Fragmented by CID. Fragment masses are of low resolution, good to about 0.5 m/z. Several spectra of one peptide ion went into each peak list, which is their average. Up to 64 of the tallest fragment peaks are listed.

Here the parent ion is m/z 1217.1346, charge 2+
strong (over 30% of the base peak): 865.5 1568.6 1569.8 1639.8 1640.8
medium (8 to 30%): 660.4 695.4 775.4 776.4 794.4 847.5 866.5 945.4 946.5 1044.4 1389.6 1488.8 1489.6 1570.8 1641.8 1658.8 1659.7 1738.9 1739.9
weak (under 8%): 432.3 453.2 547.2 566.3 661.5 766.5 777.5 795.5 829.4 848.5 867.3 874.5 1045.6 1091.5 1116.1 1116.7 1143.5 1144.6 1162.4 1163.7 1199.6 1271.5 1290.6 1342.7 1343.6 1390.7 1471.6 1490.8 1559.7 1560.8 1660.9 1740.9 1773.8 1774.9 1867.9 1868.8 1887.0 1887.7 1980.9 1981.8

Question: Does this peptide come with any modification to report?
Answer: No modification to report.

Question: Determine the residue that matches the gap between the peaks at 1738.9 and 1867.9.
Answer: For a gap of 129.0, the match is glutamate (E), with residue mass 129.0.

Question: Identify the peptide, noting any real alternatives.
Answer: TTHILEVAPEAQVVAVDIDEQR
P(correct): 99%

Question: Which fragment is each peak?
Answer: 432.3 (y3); 453.2 (b4); 547.2 (y4); 566.3 (b5); 660.4 (y5); 661.5 (y5 M+1); 695.4 (b6); 766.5 (a7); 775.4 (y6); 794.4 (b7); 795.5 (b7 M+1); 847.5 (b8-H2O); 848.5 (b8-H2O M+1); 865.5 (b8); 866.5 (b8 M+1); 874.5 (y7); 945.4 (y8); 946.5 (y8 M+1); 1044.4 (y9); 1045.6 (y9 M+1); 1091.5 (b10); 1116.1 (y20 2+); 1143.5 (y10); 1162.4 (b11); 1271.5 (y11); 1290.6 (b12); 1342.7 (y12); 1343.6 (y12 M+1); 1389.6 (b13); 1390.7 (b13 M+1); 1488.8 (b14); 1559.7 (b15); 1560.8 (b15 M+1); 1568.6 (y14); 1639.8 (y15); 1640.8 (y15 M+1); 1658.8 (b16); 1659.7 (b16 M+1); 1738.9 (y16); 1739.9 (y16 M+1); 1773.8 (b17); 1774.9 (b17 M+1); 1867.9 (y17); 1868.8 (y17 M+1); 1887.0 (b18); 1980.9 (y18); 1981.8 (y18 M+1)